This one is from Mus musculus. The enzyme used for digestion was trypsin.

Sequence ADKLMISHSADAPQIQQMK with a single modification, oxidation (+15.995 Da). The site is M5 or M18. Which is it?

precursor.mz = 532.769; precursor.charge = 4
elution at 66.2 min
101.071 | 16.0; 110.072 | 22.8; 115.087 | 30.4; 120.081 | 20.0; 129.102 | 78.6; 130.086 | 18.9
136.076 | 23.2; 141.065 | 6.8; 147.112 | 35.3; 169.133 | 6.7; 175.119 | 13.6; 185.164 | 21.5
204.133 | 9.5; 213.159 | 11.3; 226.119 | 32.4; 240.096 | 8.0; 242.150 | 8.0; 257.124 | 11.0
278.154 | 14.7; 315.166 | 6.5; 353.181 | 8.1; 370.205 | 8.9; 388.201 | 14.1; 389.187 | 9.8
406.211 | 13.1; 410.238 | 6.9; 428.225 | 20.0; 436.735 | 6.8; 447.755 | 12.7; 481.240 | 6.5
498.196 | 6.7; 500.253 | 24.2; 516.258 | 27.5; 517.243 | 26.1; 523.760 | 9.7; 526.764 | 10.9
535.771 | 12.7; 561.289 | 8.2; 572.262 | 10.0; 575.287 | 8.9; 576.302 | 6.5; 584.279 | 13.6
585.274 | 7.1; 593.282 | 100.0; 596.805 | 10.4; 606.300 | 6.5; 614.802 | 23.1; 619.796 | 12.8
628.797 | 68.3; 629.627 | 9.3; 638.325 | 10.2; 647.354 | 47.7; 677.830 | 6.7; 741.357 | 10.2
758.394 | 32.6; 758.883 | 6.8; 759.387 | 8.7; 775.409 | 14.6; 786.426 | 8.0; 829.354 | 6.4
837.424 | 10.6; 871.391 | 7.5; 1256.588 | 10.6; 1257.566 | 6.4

Localized to M5: ADKLM(+15.99)ISHSADAPQIQQMK. Checked against b11++ at 593.282, b12++ at 628.797 and y5 at 647.354: M5 fits, no fit for M18.

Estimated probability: 99%
What each peak is:
mz,ion
101.071,imm Q
110.072,imm H
129.102,y1-H2O
130.086,y1-NH3
147.112,y1
226.119,int. PQ
242.150,int. QI
257.124,int. QQ
278.154,y2
315.166,b3
370.205,int. QIQ
388.201,b7++
389.187,y3-NH3
406.211,y3
410.238,b4-H2O
428.225,y7-NH3++
436.735,y7++
500.253,b9++
516.258,y4-H2O
517.243,y4-NH3
526.764,b10-H2O++
535.771,b10++
575.287,b5
584.279,b11-H2O++
593.282,b11++
619.796,b12-H2O++
628.797,b12++
647.354,y5
741.357,b14++
758.394,y6-NH3
775.409,b7
1256.588,b12